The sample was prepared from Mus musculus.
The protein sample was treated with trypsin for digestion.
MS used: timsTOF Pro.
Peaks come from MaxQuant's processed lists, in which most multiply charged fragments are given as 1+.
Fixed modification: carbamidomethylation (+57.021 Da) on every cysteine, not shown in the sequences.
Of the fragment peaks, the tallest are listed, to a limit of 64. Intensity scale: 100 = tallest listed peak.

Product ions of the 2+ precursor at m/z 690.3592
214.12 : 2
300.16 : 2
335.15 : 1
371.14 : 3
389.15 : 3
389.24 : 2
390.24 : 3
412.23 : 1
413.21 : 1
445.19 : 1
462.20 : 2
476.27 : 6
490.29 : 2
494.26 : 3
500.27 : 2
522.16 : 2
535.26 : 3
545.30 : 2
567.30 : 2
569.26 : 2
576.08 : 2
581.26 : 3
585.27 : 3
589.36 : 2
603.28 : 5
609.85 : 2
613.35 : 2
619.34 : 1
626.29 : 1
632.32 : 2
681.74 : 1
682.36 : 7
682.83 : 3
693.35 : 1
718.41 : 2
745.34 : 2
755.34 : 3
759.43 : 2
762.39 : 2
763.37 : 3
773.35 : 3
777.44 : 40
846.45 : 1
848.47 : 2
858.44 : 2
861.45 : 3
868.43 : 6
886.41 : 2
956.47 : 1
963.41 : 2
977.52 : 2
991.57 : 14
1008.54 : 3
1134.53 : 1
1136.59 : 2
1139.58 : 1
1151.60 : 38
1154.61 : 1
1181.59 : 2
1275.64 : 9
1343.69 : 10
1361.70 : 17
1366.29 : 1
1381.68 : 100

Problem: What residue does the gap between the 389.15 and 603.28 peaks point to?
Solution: Between the peaks lies a gap of 214.13, matching lysine (K) with hydroxyisobutyrylation, for which the residue mass is 214.13.

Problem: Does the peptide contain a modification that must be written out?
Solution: Yes, record hydroxyisobutyrylation on K4.

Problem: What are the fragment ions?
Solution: 389.24 is y3, 476.27 is y4, 589.36 is y5, 777.44 is y7, 991.57 is y8, 1151.60 is y9, 389.15 is b3, 603.28 is b4, 759.43 is y7-H2O, 567.30 is y9-H2O^2+, 371.14 is b3-H2O, 585.27 is b4-H2O, 773.35 is b6-H2O, 462.20 is CK[hydroxyisobutyryl]S internal

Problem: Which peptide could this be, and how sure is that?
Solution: EVCK[hydroxyisobutyryl]STISEIK [90%]

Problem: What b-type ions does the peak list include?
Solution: b3 and b4.

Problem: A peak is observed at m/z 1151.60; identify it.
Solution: The identity of the m/z 1151.60 peak is y9: the last 9 residues (CKSTISEIK), charge 1+.

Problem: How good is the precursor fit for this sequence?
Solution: With a calculated m/z of 690.3580, the error comes to +1.8 ppm.

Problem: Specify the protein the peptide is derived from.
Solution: Golgi apparatus protein 1 (Glg1, Q61543), residues 174 to 184.